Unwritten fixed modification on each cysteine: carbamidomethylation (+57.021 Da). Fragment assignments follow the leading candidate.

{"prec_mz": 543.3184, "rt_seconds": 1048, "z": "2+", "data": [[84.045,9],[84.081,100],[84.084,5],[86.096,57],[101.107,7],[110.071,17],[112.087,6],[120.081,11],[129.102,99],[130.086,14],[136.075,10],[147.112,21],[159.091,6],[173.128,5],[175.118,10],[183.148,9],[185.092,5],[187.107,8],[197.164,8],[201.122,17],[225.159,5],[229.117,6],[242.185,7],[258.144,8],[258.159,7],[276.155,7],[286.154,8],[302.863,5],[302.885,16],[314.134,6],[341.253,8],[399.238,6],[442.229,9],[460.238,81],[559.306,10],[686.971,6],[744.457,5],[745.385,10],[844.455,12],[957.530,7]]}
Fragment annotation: 84.081: imm K-NH3, 129.102: y(1)-H2O, 460.238: y(4), 86.096: imm L/I, 147.112: y(1), 130.086: y(1)-NH3, 844.455: y(7), 559.306: y(5), 745.385: y(6), 84.045: imm E-H2O, 442.229: y(4)-H2O, 258.144: y(2)-H2O, 286.154: internal VW, 341.253: b(3), 957.530: y(8), 242.185: b(2), 101.107: a(1), 276.155: y(2), 258.159: internal VW-CO, 399.238: internal LVW, 314.134: internal PSE, 159.091: imm W, 185.092: internal PS, 225.159: b(2)-NH3
Shortlist: {"KLVWVPSEK": 0.99}
Modified residues: none | Molecular formula: C52H84N12O13 | Measured neutral mass: 1084.622 Da | Order taken from the database: P6-S7

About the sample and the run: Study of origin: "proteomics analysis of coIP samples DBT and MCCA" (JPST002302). The analysed material came from Mus musculus. Sample details: treatment: anti-DBT antibody pull-down. Digestion of the proteins employed trypsin. MS2 spectra: HCD, acquired on Q Exactive.